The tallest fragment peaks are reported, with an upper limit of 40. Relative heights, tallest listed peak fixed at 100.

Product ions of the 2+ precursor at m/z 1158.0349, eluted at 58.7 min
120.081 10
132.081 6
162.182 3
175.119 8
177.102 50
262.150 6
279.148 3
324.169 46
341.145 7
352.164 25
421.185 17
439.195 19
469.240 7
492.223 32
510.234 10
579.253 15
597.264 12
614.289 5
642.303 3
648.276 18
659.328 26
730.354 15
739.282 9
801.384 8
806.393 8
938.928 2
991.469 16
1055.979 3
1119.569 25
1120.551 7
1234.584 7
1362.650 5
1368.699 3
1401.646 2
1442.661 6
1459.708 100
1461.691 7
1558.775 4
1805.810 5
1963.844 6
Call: (+57.02)-FFSASC(+57.02)VPGADKGQFPNLC(+57.02)R, fairly confident, 90%
Mods: carbamidomethylation on the N-terminus, carbamidomethylation on C6 and carbamidomethylation on C19; Elemental formula: C101H151N29O30S2; Precursor mass error: -3.0 ppm; Explained intensity: 87%; Cleavages seen: 14 of 19; From protein: Lactotransferrin (LTF, P02788); Observed mass: 2314.055 Da; Order not shown by the fragments: G9-A10, G13-Q14, P16-C19
Peak labels:
120.081	imm. F
175.119	y1
177.102	a1
324.169	a2
341.145	internal PGAD
352.164	b2
421.185	b3-H2O
439.195	b3
469.240	internal PGADK
492.223	b4-H2O
510.234	b4
579.253	b5-H2O
597.264	b5
642.303	y5-NH3
659.328	y5
730.354	y13^2+
739.282	b6-H2O
806.393	y6
938.928	y17^2+
991.469	y8
1055.979	y19^2+
1119.569	y9
1234.584	y10
1362.650	y12
1442.661	y13-NH3
1459.708	y13
1558.775	y14
1805.810	y16

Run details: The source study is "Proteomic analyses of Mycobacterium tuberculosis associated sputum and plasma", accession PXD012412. Species in the dataset: Mycobacterium tuberculosis and Homo sapiens. The protein sample was treated with trypsin for digestion. Spectra were recorded on Q Exactive using HCD fragmentation.